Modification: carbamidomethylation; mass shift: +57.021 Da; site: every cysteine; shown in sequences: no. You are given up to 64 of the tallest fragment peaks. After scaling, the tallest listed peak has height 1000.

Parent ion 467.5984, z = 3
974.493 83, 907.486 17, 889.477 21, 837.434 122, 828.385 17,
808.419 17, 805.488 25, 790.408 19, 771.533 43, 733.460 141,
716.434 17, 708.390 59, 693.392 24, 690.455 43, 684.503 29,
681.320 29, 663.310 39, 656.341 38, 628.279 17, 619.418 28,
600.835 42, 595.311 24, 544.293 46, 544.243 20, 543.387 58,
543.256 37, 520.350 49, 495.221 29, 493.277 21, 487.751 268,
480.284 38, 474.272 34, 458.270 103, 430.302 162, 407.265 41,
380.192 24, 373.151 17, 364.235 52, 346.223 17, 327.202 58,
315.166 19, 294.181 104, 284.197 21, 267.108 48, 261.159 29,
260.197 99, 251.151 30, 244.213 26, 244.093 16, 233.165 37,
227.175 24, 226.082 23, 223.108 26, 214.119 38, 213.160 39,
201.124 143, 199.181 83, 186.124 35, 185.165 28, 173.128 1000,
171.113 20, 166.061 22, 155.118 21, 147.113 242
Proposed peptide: TVLIHEIDSVFK [high, 99%]
Monoisotopic mass: 1399.7711 Da
Bond coverage: 9 of 11
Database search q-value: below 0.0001
Species: Entamoeba histolytica
Measured neutral mass: 1399.773 Da
Ions assigned:
- 147.11: y1 +K
- 294.18: y2 +F
- 480.28: y4 +SV
- 595.31: y5 +D
- 708.39: y6 +I
- 837.43: y7 +E
- 974.49: y8 +H
- 487.75: y8++
- 544.29: y9++ +I
- 600.84: y10++ +L
- 201.12: b2 +TV
- 693.39: b6
- 173.13: a2
- 185.17: int VL-CO
- 199.18: int LI-CO
- 213.16: int VL
- 227.18: int LI
- 251.15: int IH
- 267.11: int HE
- 364.24: int LIH
- 380.19: int IHE
- 493.28: int LIHE
- 495.22: int HEID

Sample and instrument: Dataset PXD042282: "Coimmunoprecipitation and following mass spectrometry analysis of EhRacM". The material is from Entamoeba histolytica HM-1:IMSS. Enzyme: trypsin. Instrument = Orbitrap Fusion Lumos.